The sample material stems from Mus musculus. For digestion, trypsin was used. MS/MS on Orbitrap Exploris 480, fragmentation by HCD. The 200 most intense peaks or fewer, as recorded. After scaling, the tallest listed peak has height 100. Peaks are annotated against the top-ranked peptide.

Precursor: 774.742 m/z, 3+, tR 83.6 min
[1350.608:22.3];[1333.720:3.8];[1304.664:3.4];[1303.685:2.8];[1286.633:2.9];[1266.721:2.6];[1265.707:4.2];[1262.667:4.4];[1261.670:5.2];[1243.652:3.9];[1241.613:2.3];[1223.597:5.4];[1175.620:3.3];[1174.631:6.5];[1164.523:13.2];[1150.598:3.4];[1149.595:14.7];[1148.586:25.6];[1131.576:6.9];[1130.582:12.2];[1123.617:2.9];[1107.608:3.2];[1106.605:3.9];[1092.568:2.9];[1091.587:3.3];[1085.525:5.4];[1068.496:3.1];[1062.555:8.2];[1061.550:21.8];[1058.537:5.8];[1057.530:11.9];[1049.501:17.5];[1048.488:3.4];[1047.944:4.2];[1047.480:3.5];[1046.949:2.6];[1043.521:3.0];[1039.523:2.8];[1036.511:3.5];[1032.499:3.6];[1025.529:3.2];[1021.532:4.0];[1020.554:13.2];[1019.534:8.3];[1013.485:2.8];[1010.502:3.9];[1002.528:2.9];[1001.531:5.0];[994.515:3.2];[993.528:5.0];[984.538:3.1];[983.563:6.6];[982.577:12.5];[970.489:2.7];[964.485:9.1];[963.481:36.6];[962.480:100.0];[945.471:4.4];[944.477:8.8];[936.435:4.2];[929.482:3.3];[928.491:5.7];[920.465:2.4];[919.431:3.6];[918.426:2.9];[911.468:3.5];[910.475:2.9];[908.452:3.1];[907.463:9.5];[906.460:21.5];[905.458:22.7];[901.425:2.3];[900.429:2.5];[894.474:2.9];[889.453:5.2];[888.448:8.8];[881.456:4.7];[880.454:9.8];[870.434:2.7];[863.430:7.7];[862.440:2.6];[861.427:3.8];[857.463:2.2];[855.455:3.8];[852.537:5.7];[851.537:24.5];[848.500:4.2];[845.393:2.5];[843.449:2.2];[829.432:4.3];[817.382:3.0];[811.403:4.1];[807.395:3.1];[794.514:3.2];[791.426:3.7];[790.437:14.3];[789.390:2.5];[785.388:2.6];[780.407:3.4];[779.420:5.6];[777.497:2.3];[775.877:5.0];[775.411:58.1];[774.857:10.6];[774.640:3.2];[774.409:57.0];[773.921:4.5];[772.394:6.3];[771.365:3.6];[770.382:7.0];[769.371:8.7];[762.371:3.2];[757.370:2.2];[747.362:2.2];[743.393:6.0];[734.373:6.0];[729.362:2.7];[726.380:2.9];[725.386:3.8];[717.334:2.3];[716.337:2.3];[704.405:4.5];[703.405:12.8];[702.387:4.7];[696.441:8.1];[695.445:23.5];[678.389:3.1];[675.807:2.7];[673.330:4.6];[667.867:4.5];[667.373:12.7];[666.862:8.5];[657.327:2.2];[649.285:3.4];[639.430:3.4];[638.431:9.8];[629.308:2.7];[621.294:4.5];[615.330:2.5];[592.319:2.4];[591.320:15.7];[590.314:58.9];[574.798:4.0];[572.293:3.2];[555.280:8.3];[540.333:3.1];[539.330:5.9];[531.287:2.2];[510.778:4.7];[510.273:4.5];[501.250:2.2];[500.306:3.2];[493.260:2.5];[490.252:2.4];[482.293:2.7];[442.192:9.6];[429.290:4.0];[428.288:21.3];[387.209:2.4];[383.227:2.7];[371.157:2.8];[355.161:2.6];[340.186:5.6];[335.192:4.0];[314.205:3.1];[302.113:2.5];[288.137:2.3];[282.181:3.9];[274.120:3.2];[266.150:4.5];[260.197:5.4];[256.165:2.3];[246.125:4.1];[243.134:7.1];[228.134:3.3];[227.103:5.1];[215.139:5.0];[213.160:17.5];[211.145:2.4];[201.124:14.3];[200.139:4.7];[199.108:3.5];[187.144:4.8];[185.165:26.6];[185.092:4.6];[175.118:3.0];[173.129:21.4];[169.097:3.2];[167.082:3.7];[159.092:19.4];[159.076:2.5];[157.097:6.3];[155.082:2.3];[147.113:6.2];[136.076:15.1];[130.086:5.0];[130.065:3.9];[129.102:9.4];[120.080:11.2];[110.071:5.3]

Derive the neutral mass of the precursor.
The expression (m/z − 1.00728) × 3 evaluates to 2321.204 Da.

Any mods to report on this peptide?
Yes, as follows: deamidation on N14.

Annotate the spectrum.
962.48 is y10, 590.31 is y6, 963.48 is y10 13C, 185.17 is a2, 1148.59 is b10, 905.46 is y9, 1061.55 is y11, 906.46 is y9 13C, 173.13 is int. SL-CO, 213.16 is b2, 591.32 is y6 13C, 136.08 is immonium Y, 1149.60 is b10 13C, 201.12 is int. SL, 790.44 is y8, 703.41 is y7, 1130.58 is b10-H2O, 907.46 is y9 13C2, 129.10 is y1-H2O, 964.49 is y10 13C2, 944.48 is y10-H2O, 888.45 is b8-H2O, 1019.53 is b9, 1062.56 is y11 13C, 243.13 is int. LE, 1131.58 is b10-H2O 13C, 1174.63 is y12, 157.10 is int. VG, 147.11 is y1, 743.39 is b7, 1261.67 is b11, 889.45 is b8-H2O 13C, 215.14 is int. LT, 130.09 is y1-NH3, 1001.53 is b9-H2O, 187.14 is int. LT-CO, 704.41 is y7 13C, 1262.67 is b11 13C, 335.19 is y3, 1243.65 is b11-H2O, 725.39 is b7-H2O, 1150.60 is b10 13C2, 500.31 is b5, 314.21 is b3, 1002.53 is b9-H2O 13C, 1303.69 is y13, 383.23 is b4-H2O, 482.29 is b5-H2O, 159.08 is int. GT, 493.26 is y5, 615.33 is b6, 592.32 is y6 13C2, 211.15 is int. LP, 387.21 is y8-NH3^2, 155.08 is int. PG

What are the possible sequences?
#1 VLTSVDQYLELVGN[Deamidated]SLPGTTSK (confident, 99%)

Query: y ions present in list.
y1, y3, y5, y6, y7, y8, y9, y10, y11, y12 and y13.

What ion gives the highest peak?
m/z: 962.480 | Ion: y10 | Description: the last 10 residues (GNSLPGTTSK), charge 1+

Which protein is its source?
Protein Niban 2 (Niban2, Q8R1F1), residues 124 to 145.